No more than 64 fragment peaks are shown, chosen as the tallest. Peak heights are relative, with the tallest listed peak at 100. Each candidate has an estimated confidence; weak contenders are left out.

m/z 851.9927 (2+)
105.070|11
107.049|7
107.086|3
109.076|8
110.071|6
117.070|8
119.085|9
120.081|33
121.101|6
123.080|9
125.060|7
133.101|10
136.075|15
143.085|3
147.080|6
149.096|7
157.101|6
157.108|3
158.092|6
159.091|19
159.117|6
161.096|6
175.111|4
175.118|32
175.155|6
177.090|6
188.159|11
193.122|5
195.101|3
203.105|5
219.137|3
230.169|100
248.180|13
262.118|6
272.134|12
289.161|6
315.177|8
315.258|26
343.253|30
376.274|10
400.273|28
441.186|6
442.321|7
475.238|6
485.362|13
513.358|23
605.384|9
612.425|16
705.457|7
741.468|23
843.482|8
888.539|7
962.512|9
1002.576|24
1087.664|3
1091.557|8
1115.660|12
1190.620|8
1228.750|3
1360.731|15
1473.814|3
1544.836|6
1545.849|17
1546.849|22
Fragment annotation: y1 = 175.118, y2 = 289.161, y3 = 475.238, y7 = 962.512, y8 = 1091.557, y9 = 1190.620, y11 = 1360.731, b1 = 343.253, b2 = 400.273, b3 = 513.358, b4 = 612.425, b5 = 741.468, b6 = 888.539, b7 = 1002.576, b8 = 1115.660, b9 = 1228.750, y1-H2O = 157.108, y1-NH3 = 158.092, y2-NH3 = 272.134, a1 = 315.258, a3 = 485.362, a8 = 1087.664, prec-NH3^2 = 843.482, int(FN) = 262.118, Imm-F = 120.081, Imm-W = 159.091, whole tag = 230.169
Hits: {"[+229.1629]-LGLVEFNILWNR": "99%"}
Modifications: a TMT 6/10/11-plex tag on the N-terminus
Elemental formula: C78[13C]4H128N19[15N]O19
Calculated mass: 1701.9769 Da
Precursor mass error: -3.6 ppm
Share of listed intensity explained: 63%
Cleavages seen: 11 of 11
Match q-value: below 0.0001
Observed mass: 1701.971 Da

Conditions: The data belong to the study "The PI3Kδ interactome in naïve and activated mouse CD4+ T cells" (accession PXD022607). The specimen is from Mus musculus. The sample: material: CD4+ T cell blasts; extract: streptavidin affinity purification; mixed: p110δ-AviTag vs control pull-down, unstimulated vs TCR-stimulated. For digestion, trypsin was used. The peptide ions were fragmented by HCD; the mass spectrometer was Q Exactive Plus.